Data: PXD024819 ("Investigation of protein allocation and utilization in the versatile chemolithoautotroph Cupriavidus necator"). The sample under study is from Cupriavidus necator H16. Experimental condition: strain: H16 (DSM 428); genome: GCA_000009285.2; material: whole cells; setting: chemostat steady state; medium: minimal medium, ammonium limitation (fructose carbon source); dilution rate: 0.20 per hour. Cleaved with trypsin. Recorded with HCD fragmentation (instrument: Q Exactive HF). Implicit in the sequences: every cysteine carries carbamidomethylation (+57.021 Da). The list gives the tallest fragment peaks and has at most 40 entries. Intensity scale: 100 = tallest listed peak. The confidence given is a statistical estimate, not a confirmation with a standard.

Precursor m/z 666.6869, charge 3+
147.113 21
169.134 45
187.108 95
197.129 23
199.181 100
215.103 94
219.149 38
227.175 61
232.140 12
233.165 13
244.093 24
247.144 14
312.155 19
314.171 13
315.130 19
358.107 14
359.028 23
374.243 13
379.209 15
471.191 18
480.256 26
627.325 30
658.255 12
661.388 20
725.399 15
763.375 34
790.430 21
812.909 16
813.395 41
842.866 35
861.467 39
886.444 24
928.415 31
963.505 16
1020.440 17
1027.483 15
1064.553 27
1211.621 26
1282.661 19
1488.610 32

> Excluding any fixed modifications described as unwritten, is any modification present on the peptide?
No reportable modification.

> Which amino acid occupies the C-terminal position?
K (lysine).

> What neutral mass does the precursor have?
The neutral mass is 1997.039 Da, from (m/z − 1.00728) × 3.

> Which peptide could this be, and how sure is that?
ILFVNEAFTTHFANFVK (confidence 99%)

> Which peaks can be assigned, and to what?
199.181 = a2 | 227.175 = b2 | 763.375 = y13^2 | 1064.553 = y9 | 1211.621 = y10 | 886.444 = y15^2 | 197.129 = y3^2 | 147.113 = y1 | 315.130 = int(NEA) | 1282.661 = y11 | 963.505 = y8 | 812.909 = y14^2 | 725.399 = y6 | 374.243 = b3

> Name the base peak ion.
You are looking at a2 at m/z 199.181, which corresponds to the first 2 residues (IL), charge 1+, minus CO.

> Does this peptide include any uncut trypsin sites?
None.

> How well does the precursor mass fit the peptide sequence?
The calculated m/z comes out at 666.6876, for an error of -1.1 ppm.

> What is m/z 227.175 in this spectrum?
m/z 227.175, ion b2, the first 2 residues (IL), charge 1+.